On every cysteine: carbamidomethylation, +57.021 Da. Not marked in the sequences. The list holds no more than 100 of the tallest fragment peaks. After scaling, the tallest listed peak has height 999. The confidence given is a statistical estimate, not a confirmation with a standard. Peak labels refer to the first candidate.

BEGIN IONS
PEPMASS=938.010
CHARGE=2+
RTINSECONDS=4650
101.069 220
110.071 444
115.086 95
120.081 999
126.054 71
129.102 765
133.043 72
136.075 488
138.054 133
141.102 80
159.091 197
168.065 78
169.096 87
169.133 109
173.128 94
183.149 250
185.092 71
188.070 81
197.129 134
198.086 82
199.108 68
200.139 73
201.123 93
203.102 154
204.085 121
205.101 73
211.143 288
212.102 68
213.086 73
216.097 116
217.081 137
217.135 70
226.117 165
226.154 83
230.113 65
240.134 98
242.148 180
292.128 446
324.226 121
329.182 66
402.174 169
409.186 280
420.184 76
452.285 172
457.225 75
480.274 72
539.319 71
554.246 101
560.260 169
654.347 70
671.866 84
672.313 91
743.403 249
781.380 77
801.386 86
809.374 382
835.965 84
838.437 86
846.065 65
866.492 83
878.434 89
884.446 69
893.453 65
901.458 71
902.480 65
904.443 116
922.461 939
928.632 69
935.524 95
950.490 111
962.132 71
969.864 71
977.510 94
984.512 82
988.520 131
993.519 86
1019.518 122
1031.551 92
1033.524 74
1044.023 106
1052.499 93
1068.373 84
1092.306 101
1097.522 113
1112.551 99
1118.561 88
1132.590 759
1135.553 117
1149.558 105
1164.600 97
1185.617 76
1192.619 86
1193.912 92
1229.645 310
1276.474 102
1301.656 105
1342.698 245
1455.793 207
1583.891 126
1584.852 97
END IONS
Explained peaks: 292.13 -> y2 | 420.18 -> y3 | 743.40 -> y6 | 217.08 -> b2 | 672.31 -> b6 | 809.37 -> b7 | 922.46 -> b8 | 1019.52 -> b9 | 1132.59 -> b10 | 1229.65 -> b11 | 671.87 -> b12++ | 1455.79 -> b13 | 1583.89 -> b14 | 835.97 -> b15++ | 402.17 -> y3-H2O | 935.52 -> y8-H2O | 904.44 -> b8-H2O | 781.38 -> a7 | 324.23 -> internal-LPL | 329.18 -> internal-LQS | 452.29 -> internal-PLLQ | 539.32 -> internal-PLLQS | 101.07 -> imm. Q | 110.07 -> imm. H | 159.09 -> imm. W
Sequences that fit:
1. TDVENLHLPLPLLQSW (prob. 90%)
Mods: none
Chemical formula: C87H135N21O25
Explained intensity: 37%
Bond coverage: 11 of 15
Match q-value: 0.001
From protein: Beta-casein (CSN2, P02666)
Protein positions: 143-158
Taxon: Bos taurus
Order not shown by the fragments: T1-D2, V3-L6

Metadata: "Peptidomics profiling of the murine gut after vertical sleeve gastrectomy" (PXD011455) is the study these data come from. The sample is from Mus musculus. Sample conditions: extract: 80% acetonitrile supernatant, HLB solid phase extraction, reduced and alkylated peptides. The analysis was done without digesting the sample with a protease. MS used: Q Exactive.